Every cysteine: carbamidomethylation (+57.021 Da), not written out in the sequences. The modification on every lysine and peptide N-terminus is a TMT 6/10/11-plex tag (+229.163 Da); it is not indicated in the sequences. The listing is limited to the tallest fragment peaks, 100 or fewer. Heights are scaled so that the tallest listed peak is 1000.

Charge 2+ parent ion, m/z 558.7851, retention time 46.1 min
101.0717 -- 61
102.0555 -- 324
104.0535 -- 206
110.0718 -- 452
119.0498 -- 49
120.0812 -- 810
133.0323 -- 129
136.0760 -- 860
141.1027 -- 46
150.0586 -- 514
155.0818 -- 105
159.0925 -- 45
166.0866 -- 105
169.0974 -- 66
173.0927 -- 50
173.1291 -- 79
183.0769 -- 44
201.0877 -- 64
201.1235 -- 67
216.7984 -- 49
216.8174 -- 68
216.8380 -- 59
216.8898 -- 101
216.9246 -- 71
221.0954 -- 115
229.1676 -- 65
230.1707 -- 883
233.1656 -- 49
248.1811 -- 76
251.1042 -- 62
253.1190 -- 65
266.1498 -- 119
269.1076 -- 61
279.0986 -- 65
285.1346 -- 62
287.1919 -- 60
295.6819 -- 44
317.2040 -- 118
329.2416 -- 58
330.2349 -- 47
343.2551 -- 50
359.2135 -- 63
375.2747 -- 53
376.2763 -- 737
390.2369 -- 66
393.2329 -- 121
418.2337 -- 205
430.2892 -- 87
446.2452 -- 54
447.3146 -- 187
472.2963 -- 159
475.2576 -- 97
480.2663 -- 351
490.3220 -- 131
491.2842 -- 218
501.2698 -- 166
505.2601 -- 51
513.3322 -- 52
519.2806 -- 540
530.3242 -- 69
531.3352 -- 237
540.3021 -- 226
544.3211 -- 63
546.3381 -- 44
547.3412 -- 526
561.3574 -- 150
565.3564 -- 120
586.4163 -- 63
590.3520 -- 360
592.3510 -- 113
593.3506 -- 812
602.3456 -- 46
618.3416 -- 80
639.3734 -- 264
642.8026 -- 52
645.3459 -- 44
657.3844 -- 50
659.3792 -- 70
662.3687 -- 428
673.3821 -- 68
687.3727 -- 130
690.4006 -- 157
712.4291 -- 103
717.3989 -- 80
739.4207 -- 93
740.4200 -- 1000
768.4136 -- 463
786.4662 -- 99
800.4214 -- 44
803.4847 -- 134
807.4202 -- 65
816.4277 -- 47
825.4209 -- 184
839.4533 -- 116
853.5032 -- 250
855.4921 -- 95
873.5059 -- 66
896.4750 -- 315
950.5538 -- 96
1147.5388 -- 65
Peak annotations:
- 102.0555: imm(E)
- 104.0535: imm(M)
- 120.0812: imm(F)
- 136.0760: imm(Y)
- 150.0586: y_1
- 221.0954: y_2
- 230.1707: whole tag
- 393.2329: b_1
- 540.3021: b_2
- 639.3734: b_3
- 740.4200: a_4
- 768.4136: b_4
- 839.4533: b_5
- 896.4750: b_6
What it could be:
- YFVEAGAM [very high, 99%]
Formula: C49[13C]4H78N9[15N]O14S | Matched intensity: 36% | From protein: T-complex protein 1 subunit alpha (Tcp1, P28480) | Protein's organism: Rattus norvegicus | Peptide ends: one end was not made by the enzyme | Order not fixed by the main ion series: none

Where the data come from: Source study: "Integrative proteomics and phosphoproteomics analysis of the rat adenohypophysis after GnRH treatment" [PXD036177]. Material from Rattus norvegicus was analysed. Conditions of this sample: material: adenohypophysis; multiplexed conditions: negative control and GnRH (gonadorelin) treated. The protease here was trypsin. Instrument = Q Exactive HF; fragmentation = HCD.